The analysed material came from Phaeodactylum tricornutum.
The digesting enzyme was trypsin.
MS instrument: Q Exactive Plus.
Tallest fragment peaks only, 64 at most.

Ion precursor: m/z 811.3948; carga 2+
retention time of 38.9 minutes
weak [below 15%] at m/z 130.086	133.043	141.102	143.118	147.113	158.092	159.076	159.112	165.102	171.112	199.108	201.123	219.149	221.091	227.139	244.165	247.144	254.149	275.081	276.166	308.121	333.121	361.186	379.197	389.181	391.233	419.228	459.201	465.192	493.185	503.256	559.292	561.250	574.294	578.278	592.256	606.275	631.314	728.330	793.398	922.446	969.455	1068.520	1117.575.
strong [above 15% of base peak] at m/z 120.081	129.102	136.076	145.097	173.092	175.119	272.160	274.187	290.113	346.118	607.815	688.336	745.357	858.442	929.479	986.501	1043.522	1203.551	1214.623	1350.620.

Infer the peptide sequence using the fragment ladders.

The precursor's neutral mass is 1620.775 Da, given m/z 811.3948 and charge 2+.

y series | from C-terminus | start H2O + H+ (19.018):
y1 175.119: +156.101 = R
y2 274.187: +99.068 = V
y? 503.256: +229.069 = maybe D + N; order not shown
y? 574.294: +71.038 = A
y? 631.314: +57.020 = G
y? 688.336: +57.022 = G
y? 745.357: +57.021 = G
y? 858.442: +113.085 = L/I
y? 929.479: +71.037 = A
y? 986.501: +57.022 = G
y? 1043.522: +57.021 = G
y? 1203.551: +160.029 = C(+57.02)
y? 1350.620: +147.069 = F
Last y ion to MH+: 271.16 = residues not identified by this step

b series, N-terminal end first, starting from the mass of a proton (1.007):
b2 173.092: +172.085 = maybe A + T; order not shown
b3 272.160: +99.068 = V
b4 419.228: +147.068 = F

Partial sequence: (172.085 Da)VFC(cam)GGALGGGA(229.069 Da)VR. L is written for L/I.

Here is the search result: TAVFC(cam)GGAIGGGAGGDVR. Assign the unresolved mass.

The gap of 172.085 is TA, calculated 172.085.
The gap of 229.069 is GGD, calculated 229.070.
The peptide's calculated mass is 1620.768 Da.

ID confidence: 0.99
Annotated peaks: {"F immonium": 120.08, "C(cam) immonium": 133.04, "int(AV-CO)": 143.12, "a2": 145.10, "y1-NH3": 158.09, "int(AV)": 171.11, "b2": 173.09, "y1": 175.12, "int(VF-CO)": 219.15, "a3": 244.17, "int(VF)": 247.14, "b3-H2O": 254.15, "b3": 272.16, "y2": 274.19, "int(C(cam)GG)": 275.08, "int(C(cam)GGA)": 346.12, "a4": 391.23, "b4": 419.23, "y5": 503.26, "b5-H2O": 561.25, "y6": 574.29, "y7": 631.31, "y8": 688.34, "y9-NH3": 728.33, "y9": 745.36, "y10": 858.44, "y11": 929.48, "y12": 986.50, "y13": 1043.52, "y14": 1203.55, "y15": 1350.62}